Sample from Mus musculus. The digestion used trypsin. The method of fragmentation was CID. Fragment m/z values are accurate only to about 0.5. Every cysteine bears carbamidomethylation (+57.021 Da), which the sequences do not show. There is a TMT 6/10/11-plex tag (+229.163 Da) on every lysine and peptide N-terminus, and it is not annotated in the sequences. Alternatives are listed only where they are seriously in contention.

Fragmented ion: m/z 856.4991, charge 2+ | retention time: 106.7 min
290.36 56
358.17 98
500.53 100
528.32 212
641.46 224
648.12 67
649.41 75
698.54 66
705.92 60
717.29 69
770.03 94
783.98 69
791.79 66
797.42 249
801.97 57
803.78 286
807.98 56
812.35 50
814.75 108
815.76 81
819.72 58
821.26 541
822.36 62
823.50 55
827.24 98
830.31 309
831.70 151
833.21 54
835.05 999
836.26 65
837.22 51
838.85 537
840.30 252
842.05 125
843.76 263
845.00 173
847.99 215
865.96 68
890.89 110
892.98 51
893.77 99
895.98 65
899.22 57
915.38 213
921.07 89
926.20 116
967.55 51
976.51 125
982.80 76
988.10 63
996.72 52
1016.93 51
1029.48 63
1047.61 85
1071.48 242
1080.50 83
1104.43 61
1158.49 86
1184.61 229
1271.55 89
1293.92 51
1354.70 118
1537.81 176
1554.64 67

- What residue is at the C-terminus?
  Arginine, symbol R.

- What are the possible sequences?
  #1 QGLIGVGLINVEDR | 0.99

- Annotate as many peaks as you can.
  y8 at 915.38, y10 at 1071.48, y11 at 1184.61, y12++ at 649.41, y13 at 1354.70, b1 at 358.17, b3 at 528.32, b4 at 641.46, b5 at 698.54, b6 at 797.42, b8 at 967.55, b9 at 1080.50, b11 at 1293.92, b13 at 1537.81, y7-H2O at 840.30

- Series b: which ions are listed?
  b1, b3, b4, b5, b6, b8, b9, b11 and b13.

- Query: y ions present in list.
  y8, y10, y11, y12 and y13.

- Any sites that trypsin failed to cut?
  Missed cleavages: none.

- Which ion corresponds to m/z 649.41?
  m/z 649.41: y12++, the last 12 residues (LIGVGLINVEDR), charge 2+.